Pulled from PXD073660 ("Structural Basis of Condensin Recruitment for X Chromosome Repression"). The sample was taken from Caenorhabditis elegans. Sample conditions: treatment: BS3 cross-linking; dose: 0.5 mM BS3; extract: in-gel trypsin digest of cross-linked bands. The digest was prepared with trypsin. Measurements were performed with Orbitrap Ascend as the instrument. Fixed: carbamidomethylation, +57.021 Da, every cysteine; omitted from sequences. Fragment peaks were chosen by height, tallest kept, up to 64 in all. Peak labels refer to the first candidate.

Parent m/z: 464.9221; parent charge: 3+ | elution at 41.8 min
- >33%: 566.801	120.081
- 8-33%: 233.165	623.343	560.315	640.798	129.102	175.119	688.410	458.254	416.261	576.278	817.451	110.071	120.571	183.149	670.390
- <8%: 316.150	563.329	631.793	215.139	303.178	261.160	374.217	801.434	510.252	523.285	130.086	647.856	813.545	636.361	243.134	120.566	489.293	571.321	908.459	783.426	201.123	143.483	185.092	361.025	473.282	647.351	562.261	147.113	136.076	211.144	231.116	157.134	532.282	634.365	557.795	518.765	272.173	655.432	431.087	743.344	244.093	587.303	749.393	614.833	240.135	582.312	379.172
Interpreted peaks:
* 175.119 = y1 +R
* 303.178 = y2 +Q
* 374.217 = y3 +A
* 473.282 = y4 +V
* 560.315 = y5 +S
* 688.410 = y6 +K
* 817.451 = y7 +E
* 523.285 = y9(2+) +DL
* 566.801 = y10(2+) +S
* 623.343 = y11(2+) +L
* 261.160 = b2 +FL
* 557.795 = y10-H2O(2+)
* 614.833 = y11-NH3(2+)
* 233.165 = a2
* 201.123 = internal LS
* 215.139 = internal LE-CO
* 243.134 = internal LE
* 316.150 = internal LSD
* 120.081 = immonium F
Peptide call: FLSDLEKSVAQR, 99%
Modifications: none | Calculated monoisotopic mass: 1391.7409 Da | Mass error: +2.6 ppm | Bond coverage: 10 of 11 | Species: Caenorhabditis elegans | Neutral mass: 1391.744 Da | Order not shown by the fragments: D4-L5